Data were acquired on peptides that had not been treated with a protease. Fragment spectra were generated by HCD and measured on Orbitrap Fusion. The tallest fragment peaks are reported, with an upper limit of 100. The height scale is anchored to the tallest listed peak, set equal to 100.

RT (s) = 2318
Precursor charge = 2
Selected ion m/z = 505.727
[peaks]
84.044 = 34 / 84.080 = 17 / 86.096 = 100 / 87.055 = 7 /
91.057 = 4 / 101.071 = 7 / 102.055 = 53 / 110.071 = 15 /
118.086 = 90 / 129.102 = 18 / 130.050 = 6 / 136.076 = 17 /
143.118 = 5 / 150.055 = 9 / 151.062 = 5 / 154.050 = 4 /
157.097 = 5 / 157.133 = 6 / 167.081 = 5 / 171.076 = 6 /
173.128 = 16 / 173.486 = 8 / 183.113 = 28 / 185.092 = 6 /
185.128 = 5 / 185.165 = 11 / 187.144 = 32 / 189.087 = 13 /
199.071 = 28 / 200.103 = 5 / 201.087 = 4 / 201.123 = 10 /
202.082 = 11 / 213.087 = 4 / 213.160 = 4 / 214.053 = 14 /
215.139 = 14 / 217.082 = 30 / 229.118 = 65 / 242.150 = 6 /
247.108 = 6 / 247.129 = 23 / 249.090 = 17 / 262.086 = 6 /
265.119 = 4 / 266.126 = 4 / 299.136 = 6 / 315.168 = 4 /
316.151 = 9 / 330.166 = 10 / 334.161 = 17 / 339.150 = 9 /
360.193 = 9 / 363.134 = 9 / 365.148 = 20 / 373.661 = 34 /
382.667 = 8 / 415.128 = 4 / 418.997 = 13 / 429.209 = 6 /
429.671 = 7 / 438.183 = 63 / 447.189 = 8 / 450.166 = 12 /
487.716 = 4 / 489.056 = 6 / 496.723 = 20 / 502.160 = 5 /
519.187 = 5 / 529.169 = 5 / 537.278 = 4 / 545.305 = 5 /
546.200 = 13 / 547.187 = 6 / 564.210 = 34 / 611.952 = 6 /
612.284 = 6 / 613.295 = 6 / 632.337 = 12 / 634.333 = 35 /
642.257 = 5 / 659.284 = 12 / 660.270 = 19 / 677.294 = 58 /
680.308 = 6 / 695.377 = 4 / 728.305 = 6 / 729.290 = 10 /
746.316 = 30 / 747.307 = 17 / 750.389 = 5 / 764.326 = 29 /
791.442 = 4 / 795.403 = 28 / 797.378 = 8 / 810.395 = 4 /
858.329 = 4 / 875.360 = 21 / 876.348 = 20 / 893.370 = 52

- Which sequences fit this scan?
  TM[+15.9949]NSNLSEV
Certainty: 0.99

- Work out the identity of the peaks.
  [(118.086, "y1"), (247.129, "y2"), (334.161, "y3"), (249.090, "b2"), (363.134, "b3"), (450.166, "b4"), (564.210, "b5"), (677.294, "b6"), (764.326, "b7"), (893.370, "b8"), (229.118, "y2-18"), (316.151, "y3-18"), (185.092, "b2-64"), (299.136, "b3-64"), (546.200, "b5-18"), (547.187, "b5-17"), (613.295, "b6-64"), (659.284, "b6-18"), (660.270, "b6-17"), (746.316, "b7-18"), (875.360, "b8-18"), (876.348, "b8-17"), (496.723, "precursor-18(2+)"), (173.128, "int LS-28"), (183.113, "int LS-18"), (189.087, "int SE-28"), (199.071, "int SE-18"), (201.123, "int LS"), (202.082, "int NS"), (217.082, "int SE"), (262.086, "int M[+15.9949]N"), (315.168, "int SNL"), (330.166, "int LSE"), (429.209, "int NSNL"), (84.044, "immonium E-18"), (86.096, "immonium L/I"), (87.055, "immonium N"), (102.055, "immonium E")]

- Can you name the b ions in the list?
  b2, b3, b4, b5, b6, b7 and b8.

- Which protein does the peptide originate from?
  Zinc finger E-box-binding homeobox 2 (ZEB2, O60315), residues 452 to 460.

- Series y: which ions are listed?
  y1, y2 and y3.